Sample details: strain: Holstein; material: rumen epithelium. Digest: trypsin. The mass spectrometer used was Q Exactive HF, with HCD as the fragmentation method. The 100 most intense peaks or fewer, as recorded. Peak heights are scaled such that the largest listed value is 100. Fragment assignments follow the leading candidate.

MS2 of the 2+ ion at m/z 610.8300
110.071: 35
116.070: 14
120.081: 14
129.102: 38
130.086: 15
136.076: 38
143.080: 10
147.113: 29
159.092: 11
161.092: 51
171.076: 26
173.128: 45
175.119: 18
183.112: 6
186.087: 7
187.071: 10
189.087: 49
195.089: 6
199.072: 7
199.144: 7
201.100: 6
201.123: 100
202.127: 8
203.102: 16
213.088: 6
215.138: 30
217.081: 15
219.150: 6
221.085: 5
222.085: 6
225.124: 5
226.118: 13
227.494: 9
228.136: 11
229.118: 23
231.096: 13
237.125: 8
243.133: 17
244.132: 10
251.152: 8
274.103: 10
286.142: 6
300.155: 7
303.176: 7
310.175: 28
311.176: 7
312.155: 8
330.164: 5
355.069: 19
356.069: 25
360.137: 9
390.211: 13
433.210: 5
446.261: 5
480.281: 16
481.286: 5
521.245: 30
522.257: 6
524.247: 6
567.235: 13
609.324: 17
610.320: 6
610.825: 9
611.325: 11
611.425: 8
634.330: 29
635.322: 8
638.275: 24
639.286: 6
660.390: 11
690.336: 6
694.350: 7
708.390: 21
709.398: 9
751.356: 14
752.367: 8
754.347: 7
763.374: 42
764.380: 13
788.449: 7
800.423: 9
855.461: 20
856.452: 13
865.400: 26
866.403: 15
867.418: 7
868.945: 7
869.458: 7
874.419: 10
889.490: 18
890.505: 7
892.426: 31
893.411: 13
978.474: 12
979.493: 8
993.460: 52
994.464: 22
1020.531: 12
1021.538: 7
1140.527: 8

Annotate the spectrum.
147.11 [y(1)+], 446.26 [y(4)+], 660.39 [y(6)+], 788.45 [y(7)+], 889.49 [y(8)+], 1020.53 [y(9)+], 201.12 [b(2)+], 433.21 [b(4)+], 129.10 [y(1)-H2O+], 130.09 [y(1)-NH3+], 183.11 [b(2)-H2O+], 173.13 [a(2)+], 610.83 [prec++], 202.13 [b(2)+ 13C], 611.33 [prec++ 13C], 1021.54 [y(9)+ 13C]

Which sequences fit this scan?
SLMTQTLEAVK - 0.99